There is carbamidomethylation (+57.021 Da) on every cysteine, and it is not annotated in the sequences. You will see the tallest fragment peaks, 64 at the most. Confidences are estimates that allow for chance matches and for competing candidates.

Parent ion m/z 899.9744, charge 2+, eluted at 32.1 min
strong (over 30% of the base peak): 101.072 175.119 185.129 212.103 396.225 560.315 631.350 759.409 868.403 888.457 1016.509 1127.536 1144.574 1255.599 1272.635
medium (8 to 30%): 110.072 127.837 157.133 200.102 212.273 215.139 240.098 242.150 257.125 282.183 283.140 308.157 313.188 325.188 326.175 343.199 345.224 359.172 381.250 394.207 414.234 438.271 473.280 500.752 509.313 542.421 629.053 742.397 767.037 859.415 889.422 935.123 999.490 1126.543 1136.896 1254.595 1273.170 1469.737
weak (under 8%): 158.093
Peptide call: LAQTLQQQEQASQGLR (0.99)
Modifications: none
Elemental formula: C74H127N25O27
Calculated mass: 1797.9333 Da
Intensity explained: 71%
Bond coverage: 13 of 15
Protein: Nuclear mitotic apparatus protein 1 (NUMA1, Q14980)
Species: Homo sapiens
Precursor neutral mass: 1797.934 Da
Ion assignments: 101.072: imm Q, 157.133: a_2+, 158.093: y_1-NH3+, 175.119: y_1+, 185.129: b_2+, 200.102: internal AQ, 215.139: internal TL, 242.150: internal LQ, 257.125: internal QQ, 313.188: b_3+, 325.188: internal QTL-H2O, 343.199: internal QTL, 345.224: y_3+, 396.225: b_4-H2O+, 414.234: b_4+, 473.280: y_4+, 509.313: b_5-H2O+, 560.315: y_5+, 631.350: y_6+, 742.397: y_7-NH3+, 759.409: y_7+, 888.457: y_8+, 999.490: y_9-NH3+, 1016.509: y_9+, 1126.543: y_10-H2O+, 1127.536: y_10-NH3+, 1144.574: y_10+, 1254.595: y_11-H2O+, 1255.599: y_11-NH3+, 1272.635: y_11+, 1469.737: y_13-NH3+

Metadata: This one is from Homo sapiens. Experimental condition: strain: primary human umbilical vein endothelial cells (HUVEC); material: cells; extract: nuclear protein fraction; treatment: untreated control; method: Q Exactive, data-dependent label-free. Fragmentation was done with HCD.